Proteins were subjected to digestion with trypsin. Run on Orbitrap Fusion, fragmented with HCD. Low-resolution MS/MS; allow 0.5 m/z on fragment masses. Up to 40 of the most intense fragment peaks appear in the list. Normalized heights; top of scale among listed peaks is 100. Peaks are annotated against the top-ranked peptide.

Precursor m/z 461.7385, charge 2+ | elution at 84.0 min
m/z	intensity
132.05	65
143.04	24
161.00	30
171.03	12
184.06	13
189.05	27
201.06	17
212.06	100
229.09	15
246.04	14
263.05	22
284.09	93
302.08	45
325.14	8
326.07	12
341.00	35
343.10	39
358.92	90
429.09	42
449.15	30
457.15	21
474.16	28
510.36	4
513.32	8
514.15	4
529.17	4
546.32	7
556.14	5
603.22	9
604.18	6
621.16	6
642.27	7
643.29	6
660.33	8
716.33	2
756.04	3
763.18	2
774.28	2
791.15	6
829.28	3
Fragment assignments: 132.05: y1, 263.05: y2, 474.16: y4, 621.16: y5, 189.05: b2, 302.08: b3, 449.15: b4, 546.32: b5, 660.33: b6, 246.04: y2-NH3, 457.15: y4-NH3, 603.22: y5-H2O, 716.33: y6-H2O, 171.03: b2-H2O, 284.09: b3-H2O, 529.17: b5-NH3, 642.27: b6-H2O, 774.28: b7-NH3, 161.00: a2
Leading candidate: STIFPNMI, 99%
Chemical formula: C42H67N9O12S
Theoretical neutral mass: 921.4630 Da
Error: -0.6 ppm
Matched intensity: 49%
Bonds covered: 6 of 7
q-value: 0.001
Peptide ends: one end was not made by the enzyme